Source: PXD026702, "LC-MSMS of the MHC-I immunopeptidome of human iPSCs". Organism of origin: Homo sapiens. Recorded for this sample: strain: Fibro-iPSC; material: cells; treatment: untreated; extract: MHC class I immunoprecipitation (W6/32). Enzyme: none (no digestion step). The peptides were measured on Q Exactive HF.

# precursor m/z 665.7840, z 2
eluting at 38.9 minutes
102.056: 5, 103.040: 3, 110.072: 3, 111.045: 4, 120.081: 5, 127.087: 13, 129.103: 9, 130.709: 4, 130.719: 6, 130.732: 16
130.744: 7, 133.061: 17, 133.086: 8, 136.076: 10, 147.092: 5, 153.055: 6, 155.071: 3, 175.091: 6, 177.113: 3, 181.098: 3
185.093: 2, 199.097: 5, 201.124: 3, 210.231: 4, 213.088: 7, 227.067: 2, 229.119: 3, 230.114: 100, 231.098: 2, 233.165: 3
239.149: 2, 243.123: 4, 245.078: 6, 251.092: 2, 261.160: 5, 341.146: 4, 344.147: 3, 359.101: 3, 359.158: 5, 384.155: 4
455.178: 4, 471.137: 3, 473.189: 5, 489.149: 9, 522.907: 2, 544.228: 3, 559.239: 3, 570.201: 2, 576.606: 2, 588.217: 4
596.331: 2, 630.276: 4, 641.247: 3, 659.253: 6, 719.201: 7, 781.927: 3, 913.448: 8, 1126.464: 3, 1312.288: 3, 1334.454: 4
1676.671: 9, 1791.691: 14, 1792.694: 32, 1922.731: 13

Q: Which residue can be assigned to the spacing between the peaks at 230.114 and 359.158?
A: The spacing comes out at 129.044. That corresponds to glutamate (E), residue mass 129.043.

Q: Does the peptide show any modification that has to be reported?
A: No, none.

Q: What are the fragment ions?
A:
ion	m/z
y1+	133.061
y2+	230.114
y3+	359.158
y5+	559.239
y6+	630.276
b2+	229.119
b4+	473.189
y2-NH3+	213.088
y3-H2O+	341.146
b4-H2O+	455.178
a2+	201.124
internal-DEV	344.147
internal-DEDE	489.149
imm(E)	102.056

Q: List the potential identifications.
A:
* IDEDEVAAEEPN	98%